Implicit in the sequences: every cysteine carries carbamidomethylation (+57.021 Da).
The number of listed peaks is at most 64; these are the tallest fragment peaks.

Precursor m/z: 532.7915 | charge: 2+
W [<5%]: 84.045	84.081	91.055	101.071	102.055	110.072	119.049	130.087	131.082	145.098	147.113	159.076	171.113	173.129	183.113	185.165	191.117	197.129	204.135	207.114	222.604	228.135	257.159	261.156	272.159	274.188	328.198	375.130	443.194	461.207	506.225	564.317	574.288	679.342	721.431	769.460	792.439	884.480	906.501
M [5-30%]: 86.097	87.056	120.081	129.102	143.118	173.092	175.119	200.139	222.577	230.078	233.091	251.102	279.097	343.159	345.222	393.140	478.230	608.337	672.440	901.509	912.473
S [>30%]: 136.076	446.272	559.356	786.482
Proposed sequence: YDNLLTAVR (confidence 0.99)
Modifications: none | Precursor error: +2.1 ppm | Bond coverage: 8 of 8 | Protein match: Methionine aminopeptidase 2 (BJF96_g3841, A0A2J8ELI3) | Location: 237-245 | Organism: Verticillium dahliae | Stretches of unproven order: none
Ion assignments:
immonium Y	136.076
y5	559.356
y4	446.272
y7	786.482
b2	279.097
b3	393.140
y8	901.509
a2	251.102
immonium L/I	86.097
y1	175.119
y6	672.440
immonium N	87.056
internal NL-CO	200.139
y3	345.222
internal AV-CO	143.118
internal TA	173.092
internal DNL	343.159
a4	478.230
internal DN	230.078
internal NL	228.135
y2-NH3	257.159
y7-NH3	769.460
internal AV	171.113
y8-NH3	884.480
b4	506.225
internal TA-CO	145.098
internal TAV	272.159
b3-H2O	375.130
y2	274.188
y3-NH3	328.198

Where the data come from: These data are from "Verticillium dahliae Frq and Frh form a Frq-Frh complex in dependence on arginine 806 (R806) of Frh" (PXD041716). Organism(s): Verticillium dahliae JR2. Experimental condition: strain: JR2; material: mycelium; medium: simulated xylem medium; time: 2 days; extract: GFP pull-down eluate. The digest was prepared with trypsin. Instrument of acquisition: Q Exactive HF. Note that fragments of known charge are reported as if singly charged.